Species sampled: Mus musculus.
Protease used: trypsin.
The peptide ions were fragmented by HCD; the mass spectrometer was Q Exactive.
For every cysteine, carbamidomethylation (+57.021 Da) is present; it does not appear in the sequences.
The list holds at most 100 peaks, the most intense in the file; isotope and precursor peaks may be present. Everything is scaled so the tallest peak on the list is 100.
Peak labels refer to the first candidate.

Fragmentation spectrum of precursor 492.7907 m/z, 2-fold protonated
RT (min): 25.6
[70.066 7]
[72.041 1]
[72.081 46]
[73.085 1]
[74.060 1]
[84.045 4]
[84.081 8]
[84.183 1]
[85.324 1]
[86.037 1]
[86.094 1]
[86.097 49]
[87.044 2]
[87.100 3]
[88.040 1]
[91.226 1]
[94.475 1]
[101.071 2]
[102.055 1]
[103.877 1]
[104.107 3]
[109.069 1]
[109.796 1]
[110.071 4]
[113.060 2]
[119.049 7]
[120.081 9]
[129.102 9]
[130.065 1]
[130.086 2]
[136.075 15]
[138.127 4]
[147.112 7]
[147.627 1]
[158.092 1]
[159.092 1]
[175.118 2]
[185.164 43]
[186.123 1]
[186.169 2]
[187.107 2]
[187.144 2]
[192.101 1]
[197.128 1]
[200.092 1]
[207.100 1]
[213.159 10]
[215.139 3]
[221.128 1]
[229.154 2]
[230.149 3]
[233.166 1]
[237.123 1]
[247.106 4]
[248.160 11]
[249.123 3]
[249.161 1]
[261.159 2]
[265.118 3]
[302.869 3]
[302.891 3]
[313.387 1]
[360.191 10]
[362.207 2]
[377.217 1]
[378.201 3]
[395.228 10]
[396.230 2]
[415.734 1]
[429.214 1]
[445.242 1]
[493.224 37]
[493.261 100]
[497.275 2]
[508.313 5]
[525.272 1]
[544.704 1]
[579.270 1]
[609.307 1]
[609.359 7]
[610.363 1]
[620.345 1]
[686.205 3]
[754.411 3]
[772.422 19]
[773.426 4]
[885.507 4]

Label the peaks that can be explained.
72.08 imm(V), 73.09 imm(V) iso1, 74.06 imm(T), 84.08 imm(K-NH3), 86.10 imm(L/I), 87.10 imm(L/I) iso1, 120.08 imm(F), 129.10 y1-H2O+, 130.09 y1-NH3+, 136.08 imm(Y), 147.11 y1+, 185.16 a2+, 186.17 a2+ iso1, 187.14 int(TL-CO), 197.13 int(TL-H2O), 213.16 b2+, 215.14 int(TL), 221.13 int(FT-CO), 230.15 y2-H2O+, 233.17 int(LF-CO), 237.12 int(YT-CO), 247.11 int(YT-H2O), 248.16 y2+, 249.12 int(FT), 249.16 y2+ iso1, 261.16 int(LF), 265.12 int(YT), 362.21 int(TLF), 377.22 y3-H2O+, 378.20 y3-NH3+, 395.23 y3+, 396.23 y3+ iso1, 508.31 y4+, 525.27 int(YTLF), 609.36 y5+, 610.36 y5+ iso1, 754.41 y6-H2O+, 772.42 y6+, 773.43 y6+ iso1, 885.51 y7+

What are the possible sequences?
VLYTLFTK 0.99